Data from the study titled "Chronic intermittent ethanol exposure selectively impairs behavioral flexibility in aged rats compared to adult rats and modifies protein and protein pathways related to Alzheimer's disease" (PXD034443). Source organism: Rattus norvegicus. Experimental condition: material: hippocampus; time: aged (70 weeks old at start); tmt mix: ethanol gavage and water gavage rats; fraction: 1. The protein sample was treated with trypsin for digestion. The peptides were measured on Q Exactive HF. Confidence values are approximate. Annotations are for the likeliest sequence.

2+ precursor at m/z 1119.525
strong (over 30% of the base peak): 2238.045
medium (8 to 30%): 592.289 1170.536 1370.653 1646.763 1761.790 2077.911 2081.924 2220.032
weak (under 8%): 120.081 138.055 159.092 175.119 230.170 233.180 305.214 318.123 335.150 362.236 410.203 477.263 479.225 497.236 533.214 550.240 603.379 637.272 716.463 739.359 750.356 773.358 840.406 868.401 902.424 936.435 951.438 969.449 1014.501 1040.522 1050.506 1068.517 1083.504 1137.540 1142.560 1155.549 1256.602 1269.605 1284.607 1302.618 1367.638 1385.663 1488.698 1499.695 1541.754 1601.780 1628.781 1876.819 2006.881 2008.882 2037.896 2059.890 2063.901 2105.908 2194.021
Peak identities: 175.12 y1+ +R, 335.15 y2+ +C(cam), 550.24 y4+ +NT, 637.27 y5+ +S, 750.36 y6+ +L, 936.44 y7+ +W, 1083.50 y8+ +F, 1170.54 y9+ +S, 1269.61 y10+ +V, 1370.65 y11+ +T, 1499.70 y12+ +E, 1646.76 y13+ +F, 1761.79 y14+ +D, 1876.82 y15+ +D, 362.24 b1+ +(tmtpro)-G, 477.26 b2+ +D, 592.29 b3+ +D, 739.36 b4+ +F, 868.40 b5+ +E, 969.45 b6+ +T, 1068.52 b7+ +V, 1155.55 b8+ +S, 1302.62 b9+ +F, 1488.70 b10+ +W, 1601.78 b11+ +L, 318.12 y2-NH3+, 533.21 y4-NH3+, 951.44 b6-H2O+, 1050.51 b7-H2O+, 1137.54 b8-H2O+, 1284.61 b9-H2O+, 840.41 a5+, 1040.52 a7+, 2238.05 precursor+, 120.08 imm. F, 159.09 imm. W, 305.21 tag ion
Ranking:
#1 (tmtpro)-GDDFETVSFWLSNTC(cam)R [secure]
Modified residues: a TMTpro tag on the N-terminus and carbamidomethylation on C15
Calculated monoisotopic mass: 2237.0384 Da
Matched intensity: 68%
Cleavages seen: 14 of 15
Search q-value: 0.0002
Protein match: Unconventional myosin-Va (Myo5a, Q9QYF3)
Protein's organism: Rattus norvegicus
Neutral mass: 2237.035 Da
Order not shown by the fragments: N13-T14